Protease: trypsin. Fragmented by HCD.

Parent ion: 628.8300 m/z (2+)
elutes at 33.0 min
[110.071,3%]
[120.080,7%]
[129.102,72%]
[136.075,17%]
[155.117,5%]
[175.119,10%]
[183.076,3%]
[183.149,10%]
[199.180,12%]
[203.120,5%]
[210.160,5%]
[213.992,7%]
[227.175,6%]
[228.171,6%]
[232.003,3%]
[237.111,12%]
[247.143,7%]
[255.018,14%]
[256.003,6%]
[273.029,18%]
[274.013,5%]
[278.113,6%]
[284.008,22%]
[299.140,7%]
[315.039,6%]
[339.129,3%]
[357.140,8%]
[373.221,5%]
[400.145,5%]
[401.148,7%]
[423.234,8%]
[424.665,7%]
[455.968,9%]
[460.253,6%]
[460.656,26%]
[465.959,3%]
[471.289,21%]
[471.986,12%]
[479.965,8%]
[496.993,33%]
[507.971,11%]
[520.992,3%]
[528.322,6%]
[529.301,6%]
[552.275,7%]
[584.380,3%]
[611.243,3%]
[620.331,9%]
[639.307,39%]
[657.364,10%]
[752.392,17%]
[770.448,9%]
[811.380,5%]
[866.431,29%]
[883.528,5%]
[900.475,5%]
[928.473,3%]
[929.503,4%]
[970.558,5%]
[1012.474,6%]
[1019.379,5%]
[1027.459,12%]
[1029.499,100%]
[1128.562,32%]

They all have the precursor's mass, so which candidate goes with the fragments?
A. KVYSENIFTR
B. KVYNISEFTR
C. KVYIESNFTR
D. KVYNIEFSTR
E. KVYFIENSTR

Choose B, KVYNISEFTR. Matching the b and y ions to the spectrum gives 6 for A, 9 for B, 6 for C, 7 for D and 5 for E.

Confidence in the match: 90%
Annotation:
1029.499	y8
639.307	y5
1128.562	y9
866.431	y7
136.075	immonium Y
752.392	y6
175.119	y1
423.234	y3
120.080	immonium F
552.275	y4
228.171	b2
1012.474	y8-NH3
373.221	b3-H2O
210.160	b2-H2O